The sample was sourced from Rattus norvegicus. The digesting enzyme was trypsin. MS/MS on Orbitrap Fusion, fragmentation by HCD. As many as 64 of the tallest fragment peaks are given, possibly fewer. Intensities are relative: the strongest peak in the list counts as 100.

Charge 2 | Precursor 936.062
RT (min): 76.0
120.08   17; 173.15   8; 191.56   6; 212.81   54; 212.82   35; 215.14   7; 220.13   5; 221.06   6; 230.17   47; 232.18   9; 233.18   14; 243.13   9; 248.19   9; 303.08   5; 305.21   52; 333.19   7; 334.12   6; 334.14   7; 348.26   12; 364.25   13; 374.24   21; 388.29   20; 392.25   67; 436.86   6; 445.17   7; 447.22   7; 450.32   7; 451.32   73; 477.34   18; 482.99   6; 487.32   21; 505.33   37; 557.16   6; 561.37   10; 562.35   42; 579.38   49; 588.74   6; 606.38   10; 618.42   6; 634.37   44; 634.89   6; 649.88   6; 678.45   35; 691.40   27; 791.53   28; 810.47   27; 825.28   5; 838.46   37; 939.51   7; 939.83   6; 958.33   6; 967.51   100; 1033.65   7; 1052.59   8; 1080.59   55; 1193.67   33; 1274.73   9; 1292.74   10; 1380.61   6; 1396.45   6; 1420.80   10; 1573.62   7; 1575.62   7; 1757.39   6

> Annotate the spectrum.
120.08 immonium F, 215.14 int IE-CO, 243.13 int IE, 305.21 tag ion, 334.14 int EGF, 364.25 a1, 392.25 b1, 447.22 int IEGF, 451.32 y1, 477.34 a2, 487.32 b2-H2O, 505.33 b2, 561.37 y2-H2O, 562.35 y2-NH3, 579.38 y2, 606.38 a3, 634.37 b3, 678.45 y3, 691.40 b4, 791.53 y4, 810.47 a5, 838.46 b5, 939.51 a6, 967.51 b6, 1033.65 y6, 1052.59 a7, 1080.59 b7, 1193.67 b8, 1274.73 b9-H2O, 1292.74 b9, 1420.80 b10

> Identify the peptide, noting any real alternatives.
[TMTpro]-SIEGFEILVQK[TMTpro]
Conf.: confident

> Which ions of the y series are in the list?
y1, y2, y3, y4 and y6.

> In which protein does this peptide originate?
Myotubularin (Mtm1, Q6AXQ4), residues 399 to 409.

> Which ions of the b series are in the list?
b1, b2, b3, b4, b5, b6, b7, b8, b9 and b10.

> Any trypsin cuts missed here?
It has none.